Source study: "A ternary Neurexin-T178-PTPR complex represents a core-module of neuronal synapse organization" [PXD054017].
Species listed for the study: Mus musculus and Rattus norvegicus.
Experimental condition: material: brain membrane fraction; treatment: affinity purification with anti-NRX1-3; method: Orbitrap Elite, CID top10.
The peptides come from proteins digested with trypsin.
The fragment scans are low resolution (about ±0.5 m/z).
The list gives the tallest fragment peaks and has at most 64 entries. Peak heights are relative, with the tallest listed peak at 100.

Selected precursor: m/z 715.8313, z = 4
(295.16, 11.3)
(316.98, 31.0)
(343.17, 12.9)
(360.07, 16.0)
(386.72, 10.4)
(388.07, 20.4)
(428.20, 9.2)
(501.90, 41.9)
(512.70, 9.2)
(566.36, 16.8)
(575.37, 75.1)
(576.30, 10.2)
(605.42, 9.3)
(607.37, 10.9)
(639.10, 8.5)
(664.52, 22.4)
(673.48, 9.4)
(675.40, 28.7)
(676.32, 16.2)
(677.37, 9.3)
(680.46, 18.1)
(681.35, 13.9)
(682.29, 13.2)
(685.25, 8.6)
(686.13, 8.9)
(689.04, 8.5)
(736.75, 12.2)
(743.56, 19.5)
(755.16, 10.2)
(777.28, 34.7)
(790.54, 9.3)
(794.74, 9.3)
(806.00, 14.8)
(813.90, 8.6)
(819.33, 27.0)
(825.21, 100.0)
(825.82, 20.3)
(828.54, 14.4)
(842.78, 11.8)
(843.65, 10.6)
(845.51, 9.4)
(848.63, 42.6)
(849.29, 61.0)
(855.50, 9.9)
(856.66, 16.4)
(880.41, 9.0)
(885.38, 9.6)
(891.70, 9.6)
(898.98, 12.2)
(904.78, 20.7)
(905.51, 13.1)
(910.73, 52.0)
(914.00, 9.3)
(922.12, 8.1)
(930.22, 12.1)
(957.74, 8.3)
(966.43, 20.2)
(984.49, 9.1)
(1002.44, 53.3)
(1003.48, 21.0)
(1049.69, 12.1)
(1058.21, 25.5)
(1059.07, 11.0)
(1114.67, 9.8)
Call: MGQAGSTIS(-18.01)NSHAQPFDFPDDSQNAKK
Confidence in the match: unlikely
Could also be: MGQAGSTISNSHAQPFD(-18.01)FPDDSQNAKK - unlikely; MGQAGSTISNS(-18.01)HAQPFDFPDDSQNAKK - unlikely; MGQAGST(-18.01)ISNSHAQPFDFPDDSQNAKK - unlikely
Fragment ions (top candidate):
(295.16, 11.3) ?
(316.98, 31.0) b3
(343.17, 12.9) ?
(360.07, 16.0) ?
(386.72, 10.4) ?
(388.07, 20.4) b4
(428.20, 9.2) ?
(501.90, 41.9) y9++
(512.70, 9.2) ?
(566.36, 16.8) ?
(575.37, 75.1) y10++
(576.30, 10.2) ?
(605.42, 9.3) ?
(607.37, 10.9) ?
(639.10, 8.5) ?
(664.52, 22.4) ?
(673.48, 9.4) ?
(675.40, 28.7) y6
(676.32, 16.2) y6 13C
(677.37, 9.3) ?
(680.46, 18.1) ?
(681.35, 13.9) ?
(682.29, 13.2) ?
(685.25, 8.6) ?
(686.13, 8.9) ?
(689.04, 8.5) ?
(736.75, 12.2) ?
(743.56, 19.5) ?
(755.16, 10.2) y13++
(777.28, 34.7) y21+++
(790.54, 9.3) y7 or b16-NH3++
(794.74, 9.3) ?
(806.00, 14.8) ?
(813.90, 8.6) ?
(819.33, 27.0) ?
(825.21, 100.0) y23+++
(825.82, 20.3) ?
(828.54, 14.4) ?
(842.78, 11.8) ?
(843.65, 10.6) ?
(845.51, 9.4) ?
(848.63, 42.6) y24+++
(849.29, 61.0) ?
(855.50, 9.9) ?
(856.66, 16.4) b17++
(880.41, 9.0) ?
(885.38, 9.6) ?
(891.70, 9.6) ?
(898.98, 12.2) ?
(904.78, 20.7) ?
(905.51, 13.1) y8 or b26+++
(910.73, 52.0) y26+++
(914.00, 9.3) ?
(922.12, 8.1) ?
(930.22, 12.1) b18++
(957.74, 8.3) ?
(966.43, 20.2) y17++
(984.49, 9.1) ?
(1002.44, 53.3) y9
(1003.48, 21.0) y9 13C
(1049.69, 12.1) ?
(1058.21, 25.5) y19++
(1059.07, 11.0) ?
(1114.67, 9.8) y20++